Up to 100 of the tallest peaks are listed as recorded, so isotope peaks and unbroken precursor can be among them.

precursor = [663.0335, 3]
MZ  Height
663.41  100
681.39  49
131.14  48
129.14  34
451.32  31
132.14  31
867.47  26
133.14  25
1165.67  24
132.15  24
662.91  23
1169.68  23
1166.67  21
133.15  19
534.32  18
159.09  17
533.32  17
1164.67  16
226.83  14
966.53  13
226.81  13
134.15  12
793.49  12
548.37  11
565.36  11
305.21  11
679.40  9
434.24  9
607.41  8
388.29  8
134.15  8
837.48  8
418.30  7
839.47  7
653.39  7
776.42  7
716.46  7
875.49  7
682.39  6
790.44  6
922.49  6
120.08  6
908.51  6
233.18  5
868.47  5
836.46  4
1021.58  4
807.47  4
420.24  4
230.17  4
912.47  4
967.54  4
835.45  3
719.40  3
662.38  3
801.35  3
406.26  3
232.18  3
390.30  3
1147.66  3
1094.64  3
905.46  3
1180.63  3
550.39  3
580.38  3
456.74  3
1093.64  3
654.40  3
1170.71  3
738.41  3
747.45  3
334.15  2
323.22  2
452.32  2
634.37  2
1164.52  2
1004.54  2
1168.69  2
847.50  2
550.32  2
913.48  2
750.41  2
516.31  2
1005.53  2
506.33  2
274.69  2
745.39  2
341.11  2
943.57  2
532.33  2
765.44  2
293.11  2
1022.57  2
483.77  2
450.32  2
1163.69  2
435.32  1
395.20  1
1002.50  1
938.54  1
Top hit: (tmtpro)-TQFWVVDQNNK(tmtpro)
How sure: confident, 99%
Competing matches: none close
Modifications: a TMTpro tag on the N-terminus and a TMTpro tag on K11; Theoretical neutral mass: 1986.0820 Da; Precursor error: -1.7 ppm; Explained intensity: 50%; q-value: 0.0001; Precursor neutral mass: 1986.079 Da; Order taken from the database: none
Fragment annotation: [(681.39, "b3"), (131.14, "reporter ion"), (129.14, "reporter ion"), (451.32, "y1"), (132.14, "reporter ion"), (867.47, "b4"), (133.14, "reporter ion"), (132.15, "reporter ion"), (133.15, "reporter ion"), (534.32, "b2"), (159.09, "Imm-W"), (966.53, "b5"), (134.15, "reporter ion"), (565.36, "y2"), (305.21, "intact tag"), (679.40, "y3"), (134.15, "reporter ion"), (839.47, "a4"), (653.39, "a3"), (682.39, "b3 iso1"), (790.44, "y4-NH3"), (922.49, "y5"), (120.08, "Imm-F"), (868.47, "b4 iso1"), (807.47, "y4"), (967.54, "b5 iso1"), (406.26, "b1"), (905.46, "y5-NH3"), (1180.63, "b7"), (654.40, "a3 iso1"), (334.15, "int FW"), (452.32, "y1 iso1"), (516.31, "b2-H2O"), (506.33, "a2"), (938.54, "a5")]

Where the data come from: Protein cleavage by trypsin. MS/MS acquired on Orbitrap Fusion Lumos.